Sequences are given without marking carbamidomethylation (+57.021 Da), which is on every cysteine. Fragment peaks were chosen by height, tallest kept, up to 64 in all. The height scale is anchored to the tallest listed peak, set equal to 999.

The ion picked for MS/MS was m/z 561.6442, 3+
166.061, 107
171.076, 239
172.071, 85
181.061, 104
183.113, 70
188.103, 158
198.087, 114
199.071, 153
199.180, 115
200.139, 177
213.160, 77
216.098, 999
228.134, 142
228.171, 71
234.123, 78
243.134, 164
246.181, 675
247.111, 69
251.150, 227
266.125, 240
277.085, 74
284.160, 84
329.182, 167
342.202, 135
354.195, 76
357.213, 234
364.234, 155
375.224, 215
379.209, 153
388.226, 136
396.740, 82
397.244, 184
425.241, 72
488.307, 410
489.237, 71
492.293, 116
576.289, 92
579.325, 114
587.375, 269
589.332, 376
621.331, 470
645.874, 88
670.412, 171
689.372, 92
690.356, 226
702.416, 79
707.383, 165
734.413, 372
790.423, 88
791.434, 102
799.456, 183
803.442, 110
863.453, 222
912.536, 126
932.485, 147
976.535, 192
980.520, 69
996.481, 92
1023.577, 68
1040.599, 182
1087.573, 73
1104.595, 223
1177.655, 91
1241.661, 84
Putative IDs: {"TNLIHQIEM(+15.99)VLEVK": "99%"}
Chemical formula: C74H127N19O23S
Calculated monoisotopic mass: 1681.9073 Da
Error: +2.1 ppm
Explained intensity: 83%
Protein: Uncharacterized protein (EHI_035430, C4LXX4)
Position in protein: 1054-1067
Species: Entamoeba histolytica
Fragment ions:
216.098	b2
246.181	y2
621.331	y10++
488.307	y4
589.332	y10-CH4SO++
734.413	y6
587.375	y5
266.125	HQ internal
357.213	y3-H2O
251.150	IH internal
690.356	b6-NH3
1104.595	y9
863.453	y7
375.224	y3
976.535	y8
799.456	y7-CH4SO
1040.599	y9-CH4SO
200.139	NL-CO internal
670.412	y6-CH4SO
329.182	b3
707.383	b6
243.134	IE internal
188.103	a2
364.234	LIH internal
379.209	IHQ internal
199.071	b2-NH3
932.485	b8-NH3
228.134	NL internal
342.202	VLE internal
912.536	y8-CH4SO
492.293	LIHQ internal
198.087	b2-H2O
579.325	b5
803.442	b7-NH3
791.434	y13++
689.372	b6-H2O
1177.655	y10-CH4SO
1241.661	y10
213.160	VL internal
354.195	b6++
277.085	EM(+15.99) internal
1087.573	y9-NH3
425.241	b4-NH3
228.171	y2-H2O
489.237	IEM(+15.99)V internal
247.111	M(+15.99)V internal

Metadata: This sample is of Entamoeba histolytica HM-1:IMSS origin. The study asks which proteins bind the Rho small GTPase EhRacM, a negative regulator of macropinocytosis in Entamoeba histolytica. HA-tagged EhRacM and an empty HA vector (mock) were expressed in trophozoites, crosslinked, and immunoprecipitated with anti-HA. Three independent co-IP pairs were analysed by shotgun proteomics. Conditions of this sample: strain: HM-1:IMSS; material: trophozoites; genotype: empty vector (pEhEx-HA mock); treatment: DSP crosslinking; medium: BIS medium; extract: anti-HA co-immunoprecipitation eluate. Digestion was done with trypsin. Run on Orbitrap Fusion Lumos.